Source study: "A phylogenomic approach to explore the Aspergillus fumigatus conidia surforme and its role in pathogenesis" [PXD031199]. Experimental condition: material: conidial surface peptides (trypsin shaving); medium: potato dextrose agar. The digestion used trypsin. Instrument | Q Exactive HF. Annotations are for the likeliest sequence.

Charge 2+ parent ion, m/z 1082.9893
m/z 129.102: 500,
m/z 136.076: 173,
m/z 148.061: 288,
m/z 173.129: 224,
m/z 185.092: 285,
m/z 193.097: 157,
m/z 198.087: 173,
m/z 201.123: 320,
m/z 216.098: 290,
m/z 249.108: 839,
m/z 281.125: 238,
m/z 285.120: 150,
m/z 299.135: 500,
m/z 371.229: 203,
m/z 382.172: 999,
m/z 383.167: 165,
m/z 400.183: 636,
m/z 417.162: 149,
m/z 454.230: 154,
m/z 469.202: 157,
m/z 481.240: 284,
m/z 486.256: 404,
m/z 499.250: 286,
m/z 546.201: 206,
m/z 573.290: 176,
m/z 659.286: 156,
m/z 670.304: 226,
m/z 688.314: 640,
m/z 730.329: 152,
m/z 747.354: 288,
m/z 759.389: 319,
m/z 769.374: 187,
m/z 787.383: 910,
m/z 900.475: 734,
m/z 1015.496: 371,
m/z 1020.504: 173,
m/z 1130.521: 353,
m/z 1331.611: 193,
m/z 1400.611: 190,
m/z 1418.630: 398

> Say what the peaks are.
787.383 -> b7 | 249.108 -> y2 | 900.475 -> b8 | 688.314 -> b6 | 400.183 -> internal-PSNT | 299.135 -> internal-NSP | 486.256 -> b4 | 1418.630 -> b13 | 1015.496 -> b9 | 1130.521 -> b10 | 201.123 -> internal-TV | 759.389 -> a7 | 216.098 -> internal-NT | 148.061 -> y1 | 747.354 -> y7 | 499.250 -> internal-PSNTV | 185.092 -> internal-SP | 281.125 -> internal-NSP-H2O | 670.304 -> b6-H2O | 173.129 -> internal-TV-CO | 371.229 -> b3 | 1400.611 -> b13-H2O | 769.374 -> b7-H2O | 573.290 -> b5 | 198.087 -> internal-NT-H2O | 730.329 -> y7-NH3 | 417.162 -> internal-DSDV

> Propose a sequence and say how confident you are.
KLEDSDVIDDSNSPSNTVTE
Match confidence: high, 99%
Other contenders: none found

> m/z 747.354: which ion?
Peak at m/z 747.354, assigned y7: the last 7 residues (PSNTVTE), charge 1+.